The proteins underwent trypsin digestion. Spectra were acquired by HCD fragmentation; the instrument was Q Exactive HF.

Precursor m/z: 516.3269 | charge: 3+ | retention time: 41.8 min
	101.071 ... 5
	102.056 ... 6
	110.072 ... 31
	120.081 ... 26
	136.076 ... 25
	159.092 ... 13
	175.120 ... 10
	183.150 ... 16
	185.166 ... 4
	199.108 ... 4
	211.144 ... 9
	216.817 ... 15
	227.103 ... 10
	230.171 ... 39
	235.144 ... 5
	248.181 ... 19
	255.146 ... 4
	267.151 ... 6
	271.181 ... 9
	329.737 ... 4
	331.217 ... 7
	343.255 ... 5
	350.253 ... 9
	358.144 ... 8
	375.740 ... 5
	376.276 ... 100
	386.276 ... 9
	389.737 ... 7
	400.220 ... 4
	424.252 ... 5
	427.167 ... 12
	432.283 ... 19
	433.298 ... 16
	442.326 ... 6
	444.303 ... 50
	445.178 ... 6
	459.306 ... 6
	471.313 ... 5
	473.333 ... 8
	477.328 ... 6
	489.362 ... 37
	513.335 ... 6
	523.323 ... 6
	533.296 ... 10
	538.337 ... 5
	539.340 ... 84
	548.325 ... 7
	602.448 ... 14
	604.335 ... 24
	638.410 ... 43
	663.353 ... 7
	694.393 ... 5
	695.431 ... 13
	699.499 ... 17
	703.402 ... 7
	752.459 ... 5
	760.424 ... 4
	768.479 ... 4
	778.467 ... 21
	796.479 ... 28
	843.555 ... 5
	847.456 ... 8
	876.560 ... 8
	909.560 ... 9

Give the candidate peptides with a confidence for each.
1) (+229.16)-TLPPGTIVYK(+229.16) (99%)

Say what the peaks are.
136.076 imm(Y)
183.150 int(LP-CO)
211.144 int(LP)
230.171 cleaved tag
331.217 b1
376.276 y1
444.303 b2
539.340 y2
638.410 b4
695.431 b5
768.479 a6
778.467 b6-H2O
796.479 b6
909.560 b7

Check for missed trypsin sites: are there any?
No, none.